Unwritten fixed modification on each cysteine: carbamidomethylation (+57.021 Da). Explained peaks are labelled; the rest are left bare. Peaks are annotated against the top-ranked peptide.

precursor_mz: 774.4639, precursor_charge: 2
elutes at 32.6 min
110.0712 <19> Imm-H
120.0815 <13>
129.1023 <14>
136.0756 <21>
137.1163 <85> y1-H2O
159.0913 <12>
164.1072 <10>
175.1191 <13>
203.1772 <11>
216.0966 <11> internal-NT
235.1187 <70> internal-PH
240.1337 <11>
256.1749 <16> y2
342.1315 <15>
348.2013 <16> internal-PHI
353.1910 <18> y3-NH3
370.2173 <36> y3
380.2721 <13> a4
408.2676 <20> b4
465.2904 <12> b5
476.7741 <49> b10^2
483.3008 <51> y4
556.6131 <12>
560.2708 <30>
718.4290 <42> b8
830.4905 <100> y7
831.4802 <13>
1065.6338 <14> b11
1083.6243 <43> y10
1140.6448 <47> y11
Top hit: K(+8)SALGPGVPHIINTK(+8)
Confidence: confident
Mods: a heavy SILAC label on K1 and a heavy SILAC label on K15
Monoisotopic mass: 1546.9166 Da
Bond coverage: 7 of 14
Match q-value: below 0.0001
Stretches of unproven order: K1-L4, P6-V8, P9-H10, T14-K15

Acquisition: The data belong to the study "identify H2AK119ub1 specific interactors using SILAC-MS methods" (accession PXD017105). Species: Homo sapiens. Sample conditions: strain: HEK293T; material: nuclear extract pull-down; extract: mononucleosome pull-down, in-gel digest; bait: H2AK119ub1 mononucleosome and unmodified H2A mononucleosome mixed. The protease used was trypsin. MS2 spectra: HCD, acquired on Q Exactive.